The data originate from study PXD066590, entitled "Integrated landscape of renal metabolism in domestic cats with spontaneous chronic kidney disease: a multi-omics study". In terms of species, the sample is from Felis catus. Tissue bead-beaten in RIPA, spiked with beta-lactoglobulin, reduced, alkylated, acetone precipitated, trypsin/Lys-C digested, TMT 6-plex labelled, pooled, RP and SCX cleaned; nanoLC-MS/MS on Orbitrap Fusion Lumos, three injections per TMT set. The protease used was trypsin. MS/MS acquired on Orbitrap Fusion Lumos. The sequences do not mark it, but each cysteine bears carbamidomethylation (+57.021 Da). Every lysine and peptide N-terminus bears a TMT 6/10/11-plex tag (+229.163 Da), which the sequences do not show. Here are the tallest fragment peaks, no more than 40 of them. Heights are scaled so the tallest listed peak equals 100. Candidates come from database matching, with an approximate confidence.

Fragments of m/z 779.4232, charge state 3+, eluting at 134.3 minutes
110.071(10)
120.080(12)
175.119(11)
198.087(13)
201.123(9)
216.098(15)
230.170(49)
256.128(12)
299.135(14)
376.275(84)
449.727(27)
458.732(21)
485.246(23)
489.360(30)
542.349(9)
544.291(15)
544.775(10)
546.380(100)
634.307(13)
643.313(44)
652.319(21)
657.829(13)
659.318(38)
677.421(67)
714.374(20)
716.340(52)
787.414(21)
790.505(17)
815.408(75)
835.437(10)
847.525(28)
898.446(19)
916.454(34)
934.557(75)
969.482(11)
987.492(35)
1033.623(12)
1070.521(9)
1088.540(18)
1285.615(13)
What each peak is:
* 376.275 = y1+ +K
* 489.360 = y2+ +L
* 546.380 = y3+ +G
* 677.421 = y4+ +M
* 790.505 = y5+ +L
* 847.525 = y6+ +G
* 934.557 = y7+ +S
* 1033.623 = y8+ +V
* 544.291 = b4+
* 659.318 = b5+ +D
* 716.340 = b6+ +G
* 815.408 = b7+ +V
* 916.454 = b8+ +T
* 987.492 = b9+ +A
* 1088.540 = b10+ +T
* 898.446 = b8-H2O+
* 969.482 = b9-H2O+
* 1070.521 = b10-H2O+
* 1285.615 = b12-H2O+
* 787.414 = a7+
* 198.087 = TN-H2O internal
* 201.123 = VT internal
* 216.098 = TN internal
* 230.170 = cleaved tag
Best candidate: EGGADGVTATNTVSGLMGLK, 0.99
PTMs: only the fixed ones | Molecular formula: C93[13C]8H172N24[15N]2O34S | Mass error: +0.8 ppm | Intensity explained: 76% | Bond coverage: 15 of 19 | Protein match: Dihydropyrimidine dehydrogenase [NADP(+)] (DPYD, A0ABI7YEE6) | Residues: 726-745 | Observed mass: 2335.248 Da